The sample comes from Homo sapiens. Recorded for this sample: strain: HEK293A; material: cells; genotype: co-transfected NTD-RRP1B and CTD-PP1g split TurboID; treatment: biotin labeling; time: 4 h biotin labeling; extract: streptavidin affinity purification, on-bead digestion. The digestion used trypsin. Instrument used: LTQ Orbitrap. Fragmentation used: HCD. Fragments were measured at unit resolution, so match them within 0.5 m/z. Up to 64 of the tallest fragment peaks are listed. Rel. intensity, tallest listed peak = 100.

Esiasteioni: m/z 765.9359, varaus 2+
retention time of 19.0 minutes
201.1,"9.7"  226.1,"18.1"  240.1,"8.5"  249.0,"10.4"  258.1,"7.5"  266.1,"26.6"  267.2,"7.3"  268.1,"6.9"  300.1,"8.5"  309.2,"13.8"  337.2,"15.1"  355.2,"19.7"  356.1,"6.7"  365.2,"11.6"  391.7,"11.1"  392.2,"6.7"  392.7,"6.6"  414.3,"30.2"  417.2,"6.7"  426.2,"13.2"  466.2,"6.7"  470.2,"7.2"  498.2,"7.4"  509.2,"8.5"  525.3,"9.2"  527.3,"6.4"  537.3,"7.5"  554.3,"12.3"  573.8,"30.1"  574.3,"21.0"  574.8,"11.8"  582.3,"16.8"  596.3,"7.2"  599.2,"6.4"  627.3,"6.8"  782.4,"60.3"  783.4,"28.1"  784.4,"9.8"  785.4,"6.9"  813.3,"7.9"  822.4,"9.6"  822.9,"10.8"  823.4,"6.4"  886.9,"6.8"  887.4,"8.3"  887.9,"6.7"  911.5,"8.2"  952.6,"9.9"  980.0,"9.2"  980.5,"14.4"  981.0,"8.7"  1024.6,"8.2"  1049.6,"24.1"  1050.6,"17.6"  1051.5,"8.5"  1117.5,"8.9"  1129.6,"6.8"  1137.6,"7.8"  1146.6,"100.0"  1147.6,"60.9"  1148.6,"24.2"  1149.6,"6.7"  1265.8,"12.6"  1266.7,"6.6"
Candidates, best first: {"HQKIIEEAPAPGIK": "99%"}
PTMs: none; Calculated monoisotopic mass: 1529.8566 Da; Share of listed intensity explained: 27%; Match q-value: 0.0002; Organism: Homo sapiens; Neutral mass: 1529.857 Da; Residues whose order the peaks leave open: H1-Q2, E7-A8, P9-A10, P11-K14
Interpreted peaks: y4 414.3 | y6 +PA 582.3 | y8 +EA 782.4 | y8(2+) 391.7 | y9 +E 911.5 | y10 +I 1024.6 | y11 +I 1137.6 | y12 +K 1265.8 | b2 +HQ 266.1 | b10 1117.5 | y3-NH3 300.1 | b2-NH3 249.0 | y8 M+1 783.4 | y12 M+1 1266.7